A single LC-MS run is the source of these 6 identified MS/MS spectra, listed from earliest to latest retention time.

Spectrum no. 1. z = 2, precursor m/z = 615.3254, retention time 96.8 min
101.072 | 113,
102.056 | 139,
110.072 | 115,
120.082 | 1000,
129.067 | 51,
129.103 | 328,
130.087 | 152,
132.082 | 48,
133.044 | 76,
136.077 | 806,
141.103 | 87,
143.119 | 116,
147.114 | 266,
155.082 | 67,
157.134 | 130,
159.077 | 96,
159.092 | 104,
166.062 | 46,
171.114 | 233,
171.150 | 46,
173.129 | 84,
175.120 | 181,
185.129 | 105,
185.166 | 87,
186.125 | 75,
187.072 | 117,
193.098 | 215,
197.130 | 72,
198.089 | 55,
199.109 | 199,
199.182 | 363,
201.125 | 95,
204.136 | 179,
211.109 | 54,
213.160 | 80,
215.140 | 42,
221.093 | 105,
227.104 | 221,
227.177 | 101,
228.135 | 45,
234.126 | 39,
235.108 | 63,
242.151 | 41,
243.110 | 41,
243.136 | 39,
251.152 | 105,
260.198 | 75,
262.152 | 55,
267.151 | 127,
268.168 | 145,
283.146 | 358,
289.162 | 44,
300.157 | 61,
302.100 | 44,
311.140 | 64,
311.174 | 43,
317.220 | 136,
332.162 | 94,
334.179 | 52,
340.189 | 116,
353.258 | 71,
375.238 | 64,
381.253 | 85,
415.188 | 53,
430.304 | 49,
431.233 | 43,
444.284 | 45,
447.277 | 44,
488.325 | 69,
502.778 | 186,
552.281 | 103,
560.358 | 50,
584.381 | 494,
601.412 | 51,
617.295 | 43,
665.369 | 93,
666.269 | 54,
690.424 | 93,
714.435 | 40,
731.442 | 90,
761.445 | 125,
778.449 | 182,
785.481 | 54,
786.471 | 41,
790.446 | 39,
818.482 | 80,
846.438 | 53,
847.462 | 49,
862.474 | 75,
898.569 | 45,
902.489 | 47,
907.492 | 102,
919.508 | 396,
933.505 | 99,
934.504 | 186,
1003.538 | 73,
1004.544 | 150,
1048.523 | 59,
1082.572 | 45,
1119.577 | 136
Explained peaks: y1+ = 175.120, y2+ = 262.152, y3+ = 375.238, y4+ = 488.325, y5+ = 601.412, y6+ = 761.445, y7+ = 862.474, y8+ = 919.508, y9+ = 1082.572, b2+ = 311.140, y5-NH3+ = 584.381, y8-NH3+ = 902.489, a2+ = 283.146, imm(F) = 120.082, imm(C(cam)) = 133.044, imm(Y) = 136.077
Call: FYGTC[+57.0215]LLISR 99%
Molecular formula: C56H88N14O15S
Monoisotopic mass: 1228.6274 Da
Precursor error: +7.2 ppm
Bonds covered: 9 of 9
Source protein: Uncharacterized protein (CAALFM_C105660CA, A0A1D8PDK7)
Residues: 714-723
Protein's organism: Candida albicans

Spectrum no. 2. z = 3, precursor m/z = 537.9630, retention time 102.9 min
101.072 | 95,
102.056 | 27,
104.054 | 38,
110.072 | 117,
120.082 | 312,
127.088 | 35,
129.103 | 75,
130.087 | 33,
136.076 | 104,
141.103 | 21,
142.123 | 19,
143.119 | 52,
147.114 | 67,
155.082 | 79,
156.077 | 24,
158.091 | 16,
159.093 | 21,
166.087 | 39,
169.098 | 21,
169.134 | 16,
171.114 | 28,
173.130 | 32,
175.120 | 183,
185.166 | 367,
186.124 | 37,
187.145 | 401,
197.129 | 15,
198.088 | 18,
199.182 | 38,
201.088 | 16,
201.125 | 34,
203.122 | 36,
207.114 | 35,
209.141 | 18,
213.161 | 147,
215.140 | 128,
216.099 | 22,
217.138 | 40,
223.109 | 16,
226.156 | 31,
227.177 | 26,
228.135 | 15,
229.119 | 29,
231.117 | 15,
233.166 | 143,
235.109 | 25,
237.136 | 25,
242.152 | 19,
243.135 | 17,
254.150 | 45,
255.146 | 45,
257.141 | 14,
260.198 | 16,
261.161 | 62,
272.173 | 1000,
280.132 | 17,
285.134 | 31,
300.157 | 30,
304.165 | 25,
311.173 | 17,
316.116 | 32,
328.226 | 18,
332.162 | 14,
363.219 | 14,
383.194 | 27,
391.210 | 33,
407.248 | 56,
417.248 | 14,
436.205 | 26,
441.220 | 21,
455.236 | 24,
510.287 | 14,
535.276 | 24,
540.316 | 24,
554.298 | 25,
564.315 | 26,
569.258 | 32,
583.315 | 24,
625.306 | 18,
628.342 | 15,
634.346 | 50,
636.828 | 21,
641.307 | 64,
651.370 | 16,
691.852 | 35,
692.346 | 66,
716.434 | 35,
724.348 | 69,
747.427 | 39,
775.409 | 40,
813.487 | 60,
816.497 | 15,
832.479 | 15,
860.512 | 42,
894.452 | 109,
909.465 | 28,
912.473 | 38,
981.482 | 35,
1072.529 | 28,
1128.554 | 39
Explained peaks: y1+ = 175.120, y2+ = 272.173, y5+ = 628.342, y6+ = 775.409, y7+ = 912.473, y10++ = 583.315, b2+ = 213.161, y1-NH3+ = 158.091, y2-NH3+ = 255.146, y12-NH3++ = 691.852, a2+ = 185.166, internal PG-CO = 127.088, internal PG = 155.082, internal FS-CO = 207.114, internal VH-CO = 209.141, internal LF-CO = 233.166, internal FS = 235.109, internal VH = 237.136, internal LQ = 242.152, internal PGV = 254.150, internal HF-CO = 257.141, internal LF = 261.161, internal HF = 285.134, internal FSP = 332.162, internal PGVH = 391.210, imm(Q) = 101.072, imm(H) = 110.072, imm(F) = 120.082
Call: VLFSPGVHFLQDPR 98%
Molecular formula: C76H114N20O19
Monoisotopic mass: 1610.8569 Da
Precursor error: +6.4 ppm
Bonds covered: 7 of 13
Source protein: Pet127p (PET127, A0A1D8PF16)
Residues: 184-197
Protein's organism: Candida albicans

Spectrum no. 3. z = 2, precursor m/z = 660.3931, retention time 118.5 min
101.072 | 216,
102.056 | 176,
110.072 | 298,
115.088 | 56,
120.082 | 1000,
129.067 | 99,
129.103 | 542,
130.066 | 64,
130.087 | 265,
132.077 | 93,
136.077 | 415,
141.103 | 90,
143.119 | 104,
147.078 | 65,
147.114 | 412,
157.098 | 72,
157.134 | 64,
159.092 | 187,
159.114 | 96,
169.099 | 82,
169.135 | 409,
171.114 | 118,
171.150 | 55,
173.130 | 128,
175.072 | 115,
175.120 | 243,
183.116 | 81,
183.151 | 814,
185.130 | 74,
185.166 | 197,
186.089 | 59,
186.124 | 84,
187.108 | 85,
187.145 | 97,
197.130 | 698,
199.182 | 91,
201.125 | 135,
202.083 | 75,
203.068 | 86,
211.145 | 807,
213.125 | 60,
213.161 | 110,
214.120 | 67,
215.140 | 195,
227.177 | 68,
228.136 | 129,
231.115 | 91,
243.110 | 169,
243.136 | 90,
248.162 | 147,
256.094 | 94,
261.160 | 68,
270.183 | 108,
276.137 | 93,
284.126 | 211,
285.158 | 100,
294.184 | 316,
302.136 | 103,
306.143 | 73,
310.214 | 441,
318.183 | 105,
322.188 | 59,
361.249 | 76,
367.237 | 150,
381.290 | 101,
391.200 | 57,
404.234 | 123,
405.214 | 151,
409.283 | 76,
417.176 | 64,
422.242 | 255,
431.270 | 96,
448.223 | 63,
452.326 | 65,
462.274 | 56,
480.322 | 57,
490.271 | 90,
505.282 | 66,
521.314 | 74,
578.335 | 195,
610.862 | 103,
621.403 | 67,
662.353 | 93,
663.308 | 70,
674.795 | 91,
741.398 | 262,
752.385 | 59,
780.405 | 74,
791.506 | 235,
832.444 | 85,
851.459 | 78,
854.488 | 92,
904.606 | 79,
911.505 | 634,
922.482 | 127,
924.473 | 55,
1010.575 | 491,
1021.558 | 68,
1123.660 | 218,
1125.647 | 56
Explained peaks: y1+ = 147.114, y2+ = 294.184, y3+ = 422.242, y4+ = 521.314, y5+ = 578.335, y6+ = 741.398, y7+ = 854.488, y8+ = 911.505, y9+ = 1010.575, y10+ = 1123.660, y11++ = 610.862, b2+ = 197.130, b3+ = 310.214, b4+ = 409.283, y1-H2O+ = 129.103, y1-NH3+ = 130.087, y3-H2O+ = 404.234, y3-NH3+ = 405.214, a2+ = 169.135, a4+ = 381.290, internal LVG = 270.183, internal GVQ = 285.158, internal PLVG = 367.237, internal GLYG = 391.200, internal YGVQ = 448.223, internal PLVGL = 480.322, imm(Q) = 101.072, imm(F) = 120.082, imm(Y) = 136.077
Call: VPLVGLYGVQFK 99%
Molecular formula: C65H102N14O15
Monoisotopic mass: 1318.7649 Da
Precursor error: +5.1 ppm
Bonds covered: 11 of 11
Source protein: non-specific serine/threonine protein kinase (KIN2, A0A1D8PRN8)
Residues: 1179-1190
Protein's organism: Candida albicans
Probable co-eluting peptide: SSNQIGIFLLTK, 2+, precursor 660.88. Ions: b2+ = 175.072, y2+ = 248.162, y3+ = 361.249, b4+ = 417.176, y5+ = 621.403, y7+ = 791.506

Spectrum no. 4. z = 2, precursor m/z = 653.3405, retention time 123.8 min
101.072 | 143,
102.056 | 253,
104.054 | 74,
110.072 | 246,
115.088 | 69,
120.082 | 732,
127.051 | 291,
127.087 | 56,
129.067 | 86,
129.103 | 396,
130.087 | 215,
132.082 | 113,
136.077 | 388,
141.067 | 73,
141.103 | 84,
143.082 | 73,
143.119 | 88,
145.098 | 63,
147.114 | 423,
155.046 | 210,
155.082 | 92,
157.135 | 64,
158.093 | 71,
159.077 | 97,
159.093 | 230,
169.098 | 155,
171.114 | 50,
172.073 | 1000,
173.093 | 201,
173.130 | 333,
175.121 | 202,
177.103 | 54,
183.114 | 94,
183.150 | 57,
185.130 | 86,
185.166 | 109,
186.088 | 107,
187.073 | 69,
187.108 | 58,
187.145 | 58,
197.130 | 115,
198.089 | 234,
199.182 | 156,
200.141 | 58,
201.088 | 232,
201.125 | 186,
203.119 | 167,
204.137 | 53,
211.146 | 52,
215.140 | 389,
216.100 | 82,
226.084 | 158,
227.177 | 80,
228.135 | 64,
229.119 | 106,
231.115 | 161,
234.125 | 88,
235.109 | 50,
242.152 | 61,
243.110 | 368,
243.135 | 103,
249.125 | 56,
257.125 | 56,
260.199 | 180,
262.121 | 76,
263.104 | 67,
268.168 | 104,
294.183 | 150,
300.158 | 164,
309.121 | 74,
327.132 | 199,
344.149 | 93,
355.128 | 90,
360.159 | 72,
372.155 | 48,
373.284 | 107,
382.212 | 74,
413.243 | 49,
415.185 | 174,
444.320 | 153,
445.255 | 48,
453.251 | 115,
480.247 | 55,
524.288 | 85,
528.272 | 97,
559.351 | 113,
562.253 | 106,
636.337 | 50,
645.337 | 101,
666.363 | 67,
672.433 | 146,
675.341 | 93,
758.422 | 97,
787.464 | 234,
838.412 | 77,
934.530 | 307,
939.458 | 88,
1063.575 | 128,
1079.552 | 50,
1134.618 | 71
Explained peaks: y1+ = 147.114, y2+ = 260.199, y3+ = 373.284, y4+ = 444.320, y5+ = 559.351, y6+ = 672.433, y7+ = 787.464, y8+ = 934.530, y9+ = 1063.575, y10+ = 1134.618, b2+ = 172.073, b3+ = 243.110, b4+ = 372.155, y1-H2O+ = 129.103, y1-NH3+ = 130.087, b2-NH3+ = 155.046, b3-NH3+ = 226.084, b4-NH3+ = 355.128, internal IDA = 300.158, internal DID = 344.149, internal IDAL = 413.243, internal DIDA = 415.185, imm(E) = 102.056, imm(F) = 120.082
Call: GNAEFDIDALIK 99%
Molecular formula: C58H92N14O20
Monoisotopic mass: 1304.6612 Da
Precursor error: +4.0 ppm
Bonds covered: 10 of 11
Source protein: Protein ATP11, mitochondrial (CAALFM_C701350CA, A0A1D8PQT7)
Residues: 303-314
Protein's organism: Candida albicans

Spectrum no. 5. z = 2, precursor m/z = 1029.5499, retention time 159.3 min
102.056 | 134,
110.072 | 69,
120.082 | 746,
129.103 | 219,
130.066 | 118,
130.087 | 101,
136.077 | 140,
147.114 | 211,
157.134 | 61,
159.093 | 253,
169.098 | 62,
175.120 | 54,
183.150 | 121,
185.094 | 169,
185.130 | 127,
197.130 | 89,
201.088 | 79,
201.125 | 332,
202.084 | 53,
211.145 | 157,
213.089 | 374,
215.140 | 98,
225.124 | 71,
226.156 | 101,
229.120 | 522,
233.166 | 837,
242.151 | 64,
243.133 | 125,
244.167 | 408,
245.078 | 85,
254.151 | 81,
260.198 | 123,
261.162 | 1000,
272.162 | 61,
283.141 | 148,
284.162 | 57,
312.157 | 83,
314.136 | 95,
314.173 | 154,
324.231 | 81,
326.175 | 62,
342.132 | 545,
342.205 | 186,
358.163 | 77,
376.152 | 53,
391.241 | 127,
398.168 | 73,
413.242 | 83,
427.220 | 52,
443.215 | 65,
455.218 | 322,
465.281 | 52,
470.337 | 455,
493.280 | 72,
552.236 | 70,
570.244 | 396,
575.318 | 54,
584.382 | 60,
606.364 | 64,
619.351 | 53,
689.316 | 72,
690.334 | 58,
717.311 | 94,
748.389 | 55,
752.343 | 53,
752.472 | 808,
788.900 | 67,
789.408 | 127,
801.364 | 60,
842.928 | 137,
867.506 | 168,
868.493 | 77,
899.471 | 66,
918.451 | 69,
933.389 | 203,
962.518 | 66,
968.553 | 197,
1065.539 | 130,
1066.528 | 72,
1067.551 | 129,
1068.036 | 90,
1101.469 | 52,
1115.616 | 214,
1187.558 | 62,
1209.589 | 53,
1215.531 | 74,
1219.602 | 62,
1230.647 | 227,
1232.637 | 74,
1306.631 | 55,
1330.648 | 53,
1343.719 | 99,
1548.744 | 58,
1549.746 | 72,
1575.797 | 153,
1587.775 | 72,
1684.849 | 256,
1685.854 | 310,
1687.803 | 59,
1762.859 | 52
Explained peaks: y1+ = 147.114, y2+ = 260.198, y4+ = 470.337, y5+ = 584.382, y7+ = 752.472, y8+ = 867.506, y9+ = 968.553, y10+ = 1115.616, y11+ = 1230.647, y12+ = 1343.719, y15+ = 1684.849, y15++ = 842.928, y16++ = 899.471, b2+ = 261.162, b11+ = 1306.631, y1-H2O+ = 129.103, y1-NH3+ = 130.087, a2+ = 233.166, internal PAN = 283.141, internal TDP = 314.136, internal LIP = 324.231, internal IPD = 326.175, internal PDE = 342.132, internal DEL = 358.163, internal DPAN = 398.168, internal IPDE = 455.218, internal PANPL = 493.280, internal PDELD = 570.244, internal PANPLI = 606.364, internal PDELDF = 717.311, imm(E) = 102.056, imm(F) = 120.082, y15+ 13C = 1685.854
Call: FLIPDELDFTDPANPLIK 99%
Molecular formula: C97H148N20O29
Monoisotopic mass: 2057.0721 Da
Precursor error: +6.4 ppm
Bonds covered: 12 of 17
Source protein: leucine--tRNA ligase (NAM2, A0A1D8PQ56)
Residues: 565-582
Protein's organism: Candida albicans

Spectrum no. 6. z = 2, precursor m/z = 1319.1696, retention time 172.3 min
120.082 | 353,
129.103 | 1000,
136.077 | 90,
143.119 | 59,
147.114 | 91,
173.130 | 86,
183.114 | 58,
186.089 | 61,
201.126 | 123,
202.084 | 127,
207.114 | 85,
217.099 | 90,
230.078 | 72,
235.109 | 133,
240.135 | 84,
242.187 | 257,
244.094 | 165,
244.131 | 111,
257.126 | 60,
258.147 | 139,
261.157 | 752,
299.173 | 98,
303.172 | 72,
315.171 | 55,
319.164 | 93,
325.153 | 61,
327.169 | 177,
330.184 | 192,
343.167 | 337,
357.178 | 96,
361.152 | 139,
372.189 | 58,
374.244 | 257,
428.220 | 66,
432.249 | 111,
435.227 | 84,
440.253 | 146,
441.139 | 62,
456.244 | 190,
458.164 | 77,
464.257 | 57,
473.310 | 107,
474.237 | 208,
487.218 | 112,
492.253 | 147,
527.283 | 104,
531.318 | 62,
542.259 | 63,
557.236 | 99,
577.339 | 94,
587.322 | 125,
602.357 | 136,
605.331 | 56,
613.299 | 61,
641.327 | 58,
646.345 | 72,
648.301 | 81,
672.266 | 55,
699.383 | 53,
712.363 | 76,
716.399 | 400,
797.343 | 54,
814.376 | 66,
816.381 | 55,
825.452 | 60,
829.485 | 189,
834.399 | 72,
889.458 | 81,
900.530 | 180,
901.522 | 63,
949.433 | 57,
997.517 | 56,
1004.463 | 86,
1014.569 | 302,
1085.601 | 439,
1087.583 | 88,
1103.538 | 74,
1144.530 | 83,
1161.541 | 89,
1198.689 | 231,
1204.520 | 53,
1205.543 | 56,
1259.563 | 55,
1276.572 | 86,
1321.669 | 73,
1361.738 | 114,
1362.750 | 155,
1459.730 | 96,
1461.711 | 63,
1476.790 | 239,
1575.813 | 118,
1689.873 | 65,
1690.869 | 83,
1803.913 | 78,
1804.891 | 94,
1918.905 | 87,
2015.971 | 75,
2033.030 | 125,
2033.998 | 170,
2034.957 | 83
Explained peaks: y2+ = 261.157, y3+ = 374.244, y4+ = 473.310, y5+ = 602.357, y6+ = 716.399, y7+ = 829.485, y8+ = 900.530, y9+ = 1014.569, y10+ = 1085.601, y11+ = 1198.689, y12+ = 1361.738, y13+ = 1476.790, y14+ = 1575.813, y15+ = 1689.873, y16+ = 1803.913, y18+ = 2033.030, b2+ = 235.109, b4+ = 435.227, b5+ = 492.253, b6+ = 605.331, b8+ = 834.399, b11+ = 1161.541, b12+ = 1276.572, y2-NH3+ = 244.131, y6-NH3+ = 699.383, y9-NH3+ = 997.517, y13-NH3+ = 1459.730, y18-NH3+ = 2015.971, b2-H2O+ = 217.099, b3-H2O+ = 330.184, b5-H2O+ = 474.237, b6-H2O+ = 587.322, b8-H2O+ = 816.381, b11-NH3+ = 1144.530, b12-NH3+ = 1259.563, a2+ = 207.114, a5+ = 464.257, a6+ = 577.339, internal SI-CO = 173.130, internal SI-H2O = 183.114, internal AN = 186.089, internal SI = 201.126, internal ND-CO = 202.084, internal ND = 230.078, internal ISG-H2O = 240.135, internal IK = 242.187, internal NE = 244.094, internal ANA = 257.126, internal ISG = 258.147, internal LAN = 299.173, internal INE = 357.178, internal SGIN = 372.189, internal AINE = 428.220, internal NDNN = 458.164, imm(F) = 120.082, imm(Y) = 136.077, y12+ 13C = 1362.750, y15+ 13C = 1690.869
Call: FSISGINDNNVDYLANAINEVIKN 99%
Molecular formula: C115H181N31O40
Monoisotopic mass: 2636.3082 Da
Precursor error: +6.2 ppm
Bonds covered: 19 of 23
Source protein: Aspartate transaminase (AAT1, A0A1D8PHC9)
Residues: 414-437
Protein's organism: Candida albicans

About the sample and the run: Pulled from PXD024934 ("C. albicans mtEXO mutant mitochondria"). Sample origin: Candida albicans. The study examines how loss of the main mitochondrial RNA-degrading complex (mtEXO) changes the mitochondrial proteome of Candida albicans. Proteins from mitochondria isolated from mutant and control strains were compared by LC-MS/MS. Conditions of this sample: material: isolated mitochondria; extract: FASP trypsin digest. Enzyme used for proteolysis: trypsin. Mass spectrometer: LTQ Orbitrap Elite. Fragmentation method: HCD.